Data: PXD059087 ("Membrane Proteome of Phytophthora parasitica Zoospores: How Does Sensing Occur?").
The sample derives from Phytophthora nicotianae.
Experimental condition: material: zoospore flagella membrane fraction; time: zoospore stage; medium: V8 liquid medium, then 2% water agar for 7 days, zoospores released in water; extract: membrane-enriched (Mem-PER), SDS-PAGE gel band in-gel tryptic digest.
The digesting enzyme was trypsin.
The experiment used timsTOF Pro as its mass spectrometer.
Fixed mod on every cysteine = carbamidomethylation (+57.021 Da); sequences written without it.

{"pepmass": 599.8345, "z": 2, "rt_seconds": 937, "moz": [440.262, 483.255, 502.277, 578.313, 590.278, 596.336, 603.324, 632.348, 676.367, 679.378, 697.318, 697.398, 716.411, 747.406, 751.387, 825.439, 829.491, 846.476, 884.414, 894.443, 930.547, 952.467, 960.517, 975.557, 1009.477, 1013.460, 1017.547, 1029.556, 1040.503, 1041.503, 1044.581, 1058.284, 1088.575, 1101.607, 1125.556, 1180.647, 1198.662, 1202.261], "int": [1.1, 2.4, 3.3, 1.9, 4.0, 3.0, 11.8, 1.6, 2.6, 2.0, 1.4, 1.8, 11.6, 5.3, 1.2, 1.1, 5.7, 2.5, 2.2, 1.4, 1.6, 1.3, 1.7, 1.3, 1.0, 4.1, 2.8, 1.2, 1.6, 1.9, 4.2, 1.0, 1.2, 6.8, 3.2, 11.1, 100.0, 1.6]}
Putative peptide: PGGGTLLTGAGAAR
Assignment confidence: near certain, 99%
Other possibilities: nothing close
PTMs: none
Calculated mass: 1197.6466 Da
Mass error: +6.6 ppm
Share of listed intensity explained: 72%
Backbone bonds with an ion: 8 of 13
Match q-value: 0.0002
Measured neutral mass: 1197.654 Da
Residues whose order the peaks leave open: G9-A10, G11-R14
Labelled peaks: p 1198.662 | y7 603.324 | y8 716.411 | y13 1101.607 | y9 829.491 | y12 1044.581 | y6 502.277 | b7 596.336 | b6 483.255 | b8-H2O 679.378 | b8 697.398 | y10 930.547 | b10 825.439